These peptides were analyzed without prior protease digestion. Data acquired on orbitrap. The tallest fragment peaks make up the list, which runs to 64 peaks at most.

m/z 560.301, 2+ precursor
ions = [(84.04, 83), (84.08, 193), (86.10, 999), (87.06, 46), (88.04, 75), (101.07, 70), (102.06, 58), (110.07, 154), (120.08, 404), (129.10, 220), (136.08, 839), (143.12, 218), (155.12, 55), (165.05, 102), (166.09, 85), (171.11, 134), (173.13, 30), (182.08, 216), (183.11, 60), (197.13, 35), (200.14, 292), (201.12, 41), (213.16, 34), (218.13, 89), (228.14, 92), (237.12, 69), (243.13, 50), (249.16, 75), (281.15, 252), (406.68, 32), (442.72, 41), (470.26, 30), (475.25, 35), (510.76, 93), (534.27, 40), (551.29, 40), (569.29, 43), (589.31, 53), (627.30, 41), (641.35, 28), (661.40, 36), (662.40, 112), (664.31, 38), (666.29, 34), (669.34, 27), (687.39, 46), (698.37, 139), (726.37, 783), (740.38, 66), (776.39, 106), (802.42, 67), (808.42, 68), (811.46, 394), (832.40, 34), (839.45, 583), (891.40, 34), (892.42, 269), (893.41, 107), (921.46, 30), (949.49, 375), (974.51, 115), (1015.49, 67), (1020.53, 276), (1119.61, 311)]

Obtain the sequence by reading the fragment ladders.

With a charge of 2+, the precursor at m/z 560.301 amounts to 1118.587 Da as a neutral molecule.

y ladder (C-terminus first), start = water + proton (19.018):
y2 281.15: +262.13 = a gap that may be V + Y (this step gives no order)
y ion 687.39: +406.24 = an open gap
y ion 802.42: +115.03 = D
y ion 949.49: +147.07 = F
y ion 1020.53: +71.04 = A
Beyond the last y ion, up to the whole peptide (MH+): 99.06 = V

The b ladder begins at 1.007 (a proton) and is read from the N-terminus:
b2 171.11: +170.10 = a gap that may be A + V, or G + L/I (this step gives no order)
b ion 589.31: +418.20 = an open gap
b ion 726.37: +137.06 = H
b ion 839.45: +113.08 = L/I
Taking water and the last b ion from MH+ leaves 262.13 = a gap that may be V + Y (this step gives no order)

b 589.31 plus y 687.39 differs from the neutral mass plus two protons by 156.10 = R

So far the sequence reads VAFDRHL<262.13>, with masses in place of the unread parts. Each L may be isoleucine.

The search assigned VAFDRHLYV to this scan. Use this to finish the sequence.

The gap of 262.13 is YV, calculated 262.132.
The whole peptide comes to 1118.587 Da, against 1118.587 measured.

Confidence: 0.99
Ion assignments: 281.15 y2+ | 687.39 y5+ | 802.42 y6+ | 949.49 y7+ | 475.25 y7++ | 1020.53 y8+ | 510.76 y8++ | 171.11 b2+ | 589.31 b5+ | 726.37 b6+ | 839.45 b7+ | 143.12 a2+ | 698.37 a6+ | 811.46 a7+ | 551.29 parent-H2O++ | 86.10 imm. L/I | 88.04 imm. D | 110.07 imm. H | 120.08 imm. F | 136.08 imm. Y